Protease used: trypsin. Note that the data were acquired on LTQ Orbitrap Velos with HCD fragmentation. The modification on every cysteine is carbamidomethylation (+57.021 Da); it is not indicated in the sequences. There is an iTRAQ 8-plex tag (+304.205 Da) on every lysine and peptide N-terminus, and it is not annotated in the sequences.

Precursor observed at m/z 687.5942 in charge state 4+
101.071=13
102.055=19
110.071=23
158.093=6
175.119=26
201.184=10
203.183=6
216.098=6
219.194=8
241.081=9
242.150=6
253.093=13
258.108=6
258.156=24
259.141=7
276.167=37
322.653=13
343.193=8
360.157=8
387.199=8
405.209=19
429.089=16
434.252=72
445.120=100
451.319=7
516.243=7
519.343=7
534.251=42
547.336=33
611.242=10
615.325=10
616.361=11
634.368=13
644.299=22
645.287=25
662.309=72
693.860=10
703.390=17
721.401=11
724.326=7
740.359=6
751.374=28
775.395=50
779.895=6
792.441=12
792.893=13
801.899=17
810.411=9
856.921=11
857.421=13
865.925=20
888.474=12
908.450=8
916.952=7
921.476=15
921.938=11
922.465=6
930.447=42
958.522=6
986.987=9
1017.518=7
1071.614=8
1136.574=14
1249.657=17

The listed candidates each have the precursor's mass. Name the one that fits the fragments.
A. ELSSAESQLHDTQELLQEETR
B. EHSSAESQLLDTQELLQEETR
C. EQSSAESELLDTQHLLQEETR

Candidate A.

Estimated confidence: 99%
Peak identities: 101.071 -> imm Q; 102.055 -> imm E; 110.071 -> imm H; 158.093 -> y1-NH3; 175.119 -> y1; 216.098 -> int(SQ); 242.150 -> int(QL); 253.093 -> int(HD); 258.108 -> int(QE); 258.156 -> y2-H2O; 259.141 -> y2-NH3; 276.167 -> y2; 322.653 -> y5-H2O 2+; 387.199 -> y3-H2O; 405.209 -> y3; 434.252 -> b1; 516.243 -> y4-H2O; 519.343 -> a2; 534.251 -> y4; 547.336 -> b2; 616.361 -> b3-H2O; 634.368 -> b3; 644.299 -> y5-H2O; 645.287 -> y5-NH3; 662.309 -> y5; 693.860 -> b10 2+; 703.390 -> b4-H2O; 721.401 -> b4; 751.374 -> b11 2+; 775.395 -> y6; 792.441 -> b5; 792.893 -> b12-H2O 2+; 801.899 -> b12 2+; 856.921 -> b13-H2O 2+; 857.421 -> b13-NH3 2+; 865.925 -> b13 2+; 888.474 -> y7; 921.476 -> b6; 921.938 -> b14-NH3 2+; 922.465 -> b6 13C; 930.447 -> b14 2+; 986.987 -> b15 2+; 1017.518 -> y8; 1136.574 -> b8; 1249.657 -> b9